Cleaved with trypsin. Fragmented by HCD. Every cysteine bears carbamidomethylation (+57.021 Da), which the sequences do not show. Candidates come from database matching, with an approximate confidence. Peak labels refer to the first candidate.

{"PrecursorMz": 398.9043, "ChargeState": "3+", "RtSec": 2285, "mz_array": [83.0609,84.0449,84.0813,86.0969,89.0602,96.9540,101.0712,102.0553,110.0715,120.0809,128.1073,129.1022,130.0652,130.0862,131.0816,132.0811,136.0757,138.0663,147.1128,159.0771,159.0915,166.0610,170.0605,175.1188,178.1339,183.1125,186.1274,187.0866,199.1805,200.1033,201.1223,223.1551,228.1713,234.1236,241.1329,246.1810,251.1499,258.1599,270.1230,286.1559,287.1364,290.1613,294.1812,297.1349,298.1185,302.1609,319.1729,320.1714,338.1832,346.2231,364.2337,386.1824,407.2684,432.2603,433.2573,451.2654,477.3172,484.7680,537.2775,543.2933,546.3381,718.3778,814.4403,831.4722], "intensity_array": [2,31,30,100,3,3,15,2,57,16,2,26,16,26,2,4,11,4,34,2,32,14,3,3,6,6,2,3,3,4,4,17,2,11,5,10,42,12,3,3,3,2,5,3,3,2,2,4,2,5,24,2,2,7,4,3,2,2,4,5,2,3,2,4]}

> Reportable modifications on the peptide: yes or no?
No, none to report.

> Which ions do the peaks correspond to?
147.1128 -> y1 +K, 246.1810 -> y2 +V, 432.2603 -> y3 +W, 831.4722 -> y7, 484.7680 -> y8 2+ +H, 364.2337 -> b3 +LLH, 477.3172 -> b4 +L, 129.1022 -> y1-H2O, 130.0862 -> y1-NH3, 228.1713 -> y2-H2O, 543.2933 -> y4-NH3, 814.4403 -> y7-NH3, 346.2231 -> b3-H2O, 546.3381 -> b5-H2O, 199.1805 -> a2, 131.0816 -> internal SA-CO, 159.0771 -> internal SA, 183.1125 -> internal LS-H2O, 200.1033 -> internal AQ, 201.1223 -> internal LS, 223.1551 -> internal LH-CO, 251.1499 -> internal LH, 258.1599 -> internal WV-CO, 286.1559 -> internal WV, 287.1364 -> internal SAQ, 320.1714 -> internal HLS-H2O, 338.1832 -> internal HLS, 386.1824 -> internal AQW, 451.2654 -> internal LHLS, 84.0449 -> Q-NH3 immonium, 84.0813 -> K-NH3 immonium, 86.0969 -> L/I immonium, 101.0712 -> Q immonium, 110.0715 -> H immonium, 159.0915 -> W immonium

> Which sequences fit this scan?
* LLHLSAQWVK: 99%

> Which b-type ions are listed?
b3 and b4.